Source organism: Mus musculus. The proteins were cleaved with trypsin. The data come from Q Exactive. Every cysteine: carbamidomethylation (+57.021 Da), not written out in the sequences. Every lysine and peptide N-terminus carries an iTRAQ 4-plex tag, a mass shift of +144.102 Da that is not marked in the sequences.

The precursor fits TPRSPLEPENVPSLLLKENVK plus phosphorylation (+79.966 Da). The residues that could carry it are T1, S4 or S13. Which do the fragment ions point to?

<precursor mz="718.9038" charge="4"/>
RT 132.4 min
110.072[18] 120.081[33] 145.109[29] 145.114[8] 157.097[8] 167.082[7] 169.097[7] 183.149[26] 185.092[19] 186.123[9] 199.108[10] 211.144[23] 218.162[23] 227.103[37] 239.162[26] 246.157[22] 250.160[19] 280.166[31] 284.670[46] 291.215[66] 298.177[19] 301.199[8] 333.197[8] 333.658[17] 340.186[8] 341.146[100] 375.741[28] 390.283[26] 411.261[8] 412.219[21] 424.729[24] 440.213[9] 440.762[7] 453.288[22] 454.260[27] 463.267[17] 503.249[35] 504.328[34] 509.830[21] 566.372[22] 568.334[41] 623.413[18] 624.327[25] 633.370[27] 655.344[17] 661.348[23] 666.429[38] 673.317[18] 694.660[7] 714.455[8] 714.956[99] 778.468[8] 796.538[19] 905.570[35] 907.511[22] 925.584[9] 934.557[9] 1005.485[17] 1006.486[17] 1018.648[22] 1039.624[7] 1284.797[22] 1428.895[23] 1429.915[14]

Checked against b1 at 246.157 and b3^2 at 250.160: S4 fits, no fit for T1. b7^2 at 503.249, y9^2 at 666.429 and y10^2 at 714.956 can be explained by S4 but not by S13. The site is S4: TPRS[Phospho]PLEPENVPSLLLKENVK.

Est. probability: 0.99
Fragment assignments:
m/z 291.215: y1
m/z 390.283: y2
m/z 504.328: y3
m/z 633.370: y4
m/z 905.570: y5
m/z 453.288: y5^2
m/z 1018.648: y6
m/z 509.830: y6^2
m/z 566.372: y7^2
m/z 666.429: y9^2
m/z 1428.895: y10
m/z 714.956: y10^2
m/z 934.557: y14^2
m/z 246.157: b1
m/z 250.160: b3^2
m/z 333.658: b4^2
m/z 1005.485: b7
m/z 503.249: b7^2
m/z 673.317: b10^2
m/z 568.334: b4-H3PO4
m/z 284.670: b4-H3PO4^2
m/z 333.197: b5-H3PO4^2
m/z 778.468: b6-H3PO4
m/z 907.511: b7-H3PO4
m/z 454.260: b7-H3PO4^2
m/z 624.327: b10-H3PO4^2
m/z 218.162: a1
m/z 157.097: internal PS-CO
m/z 167.082: internal PS-H2O
m/z 183.149: internal PL-CO
m/z 185.092: internal PS
m/z 199.108: internal EP-CO
m/z 211.144: internal PL
m/z 227.103: internal EP
m/z 280.166: internal PSL-H2O
m/z 298.177: internal PSL
m/z 340.186: internal PLE
m/z 341.146: internal PEN
m/z 411.261: internal PSLL
m/z 440.213: internal PENV
m/z 796.538: internal PSLLLK
m/z 145.109: whole tag
m/z 1006.486: b7 iso1